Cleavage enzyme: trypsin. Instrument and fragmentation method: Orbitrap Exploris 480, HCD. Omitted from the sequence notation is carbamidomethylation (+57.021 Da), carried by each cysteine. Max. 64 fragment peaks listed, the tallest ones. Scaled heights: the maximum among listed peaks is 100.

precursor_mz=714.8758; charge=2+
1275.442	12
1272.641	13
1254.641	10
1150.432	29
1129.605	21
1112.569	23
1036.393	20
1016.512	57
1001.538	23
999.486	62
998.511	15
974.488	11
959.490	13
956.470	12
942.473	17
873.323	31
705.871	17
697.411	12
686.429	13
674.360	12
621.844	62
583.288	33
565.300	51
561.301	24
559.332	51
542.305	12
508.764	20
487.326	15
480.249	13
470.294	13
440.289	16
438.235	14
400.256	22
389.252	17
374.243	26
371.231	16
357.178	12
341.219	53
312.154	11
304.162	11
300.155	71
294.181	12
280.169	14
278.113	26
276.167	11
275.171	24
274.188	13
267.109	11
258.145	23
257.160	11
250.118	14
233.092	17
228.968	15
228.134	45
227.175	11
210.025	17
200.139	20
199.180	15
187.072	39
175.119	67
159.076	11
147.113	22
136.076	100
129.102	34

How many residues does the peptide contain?
The peptide has 13 residues.

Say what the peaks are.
[(300.16, "b3"), (175.12, "y1"), (999.49, "y9-NH3"), (621.84, "y11^2"), (1016.51, "y9"), (341.22, "internal IIGG"), (559.33, "y4"), (565.30, "y10^2"), (228.13, "internal IGG"), (187.07, "b2"), (1112.57, "y10-NH3"), (1129.61, "y10"), (508.76, "y9^2"), (705.87, "precursor-H2O^2"), (942.47, "y8-NH3"), (998.51, "y9-H2O"), (199.18, "internal II-CO"), (480.25, "y8^2"), (959.49, "y8"), (542.31, "y4-NH3"), (674.36, "y5"), (304.16, "y2"), (159.08, "a2"), (227.18, "internal II"), (1254.64, "b12")]

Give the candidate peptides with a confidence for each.
- GEIIGGVEDVRER, secure